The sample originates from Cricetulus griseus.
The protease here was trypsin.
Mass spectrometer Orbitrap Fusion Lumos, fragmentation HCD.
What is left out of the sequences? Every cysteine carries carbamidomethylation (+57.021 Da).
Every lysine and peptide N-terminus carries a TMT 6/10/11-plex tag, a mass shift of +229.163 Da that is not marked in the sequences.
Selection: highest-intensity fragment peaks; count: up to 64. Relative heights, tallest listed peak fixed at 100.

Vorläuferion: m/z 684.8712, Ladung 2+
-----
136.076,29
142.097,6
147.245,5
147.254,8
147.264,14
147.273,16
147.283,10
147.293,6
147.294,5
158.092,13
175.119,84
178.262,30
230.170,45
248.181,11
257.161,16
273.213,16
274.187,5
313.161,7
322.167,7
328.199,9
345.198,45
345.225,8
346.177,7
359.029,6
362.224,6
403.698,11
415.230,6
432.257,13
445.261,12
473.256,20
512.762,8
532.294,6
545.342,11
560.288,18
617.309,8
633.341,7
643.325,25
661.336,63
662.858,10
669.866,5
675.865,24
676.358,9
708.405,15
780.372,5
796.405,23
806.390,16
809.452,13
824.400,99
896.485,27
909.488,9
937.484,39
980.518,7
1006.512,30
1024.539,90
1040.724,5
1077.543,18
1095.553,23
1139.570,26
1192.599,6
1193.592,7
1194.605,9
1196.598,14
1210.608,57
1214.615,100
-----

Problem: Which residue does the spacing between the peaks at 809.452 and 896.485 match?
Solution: The peaks are 87.033 apart, matching serine (S) with residue mass 87.032.

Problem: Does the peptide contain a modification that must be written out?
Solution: The answer is no.

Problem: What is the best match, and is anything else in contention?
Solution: DQSTYISAVR
Confidence in the match: 0.99

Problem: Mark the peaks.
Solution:
136.076	imm. Y
158.092	y1-NH3+
175.119	y1+
230.170	whole tag
257.161	y2-NH3+
274.187	y2+
328.199	y3-NH3+
345.198	b1+
345.225	y3+
415.230	y4-NH3+
432.257	y4+
445.261	a2+
473.256	b2+
532.294	a3+
545.342	y5+
560.288	b3+
633.341	a4+
643.325	b4-H2O+
661.336	b4+
675.865	precursor-H2O++
676.358	precursor-NH3++
708.405	y6+
796.405	a5+
806.390	b5-H2O+
809.452	y7+
824.400	b5+
896.485	y8+
909.488	a6+
937.484	b6+
1006.512	b7-H2O+
1024.539	y9+
1077.543	b8-H2O+
1095.553	b8+

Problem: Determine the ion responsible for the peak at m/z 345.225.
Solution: The ion observed at m/z 345.225 is y3+. It represents the last 3 residues (AVR), charge 1+.

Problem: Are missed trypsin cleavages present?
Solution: Zero.

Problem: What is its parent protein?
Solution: Nuclear RNA export factor 1 (H671_3g9643, G3II27), residues 335 to 344 (not unique: other genes encoding it, 1).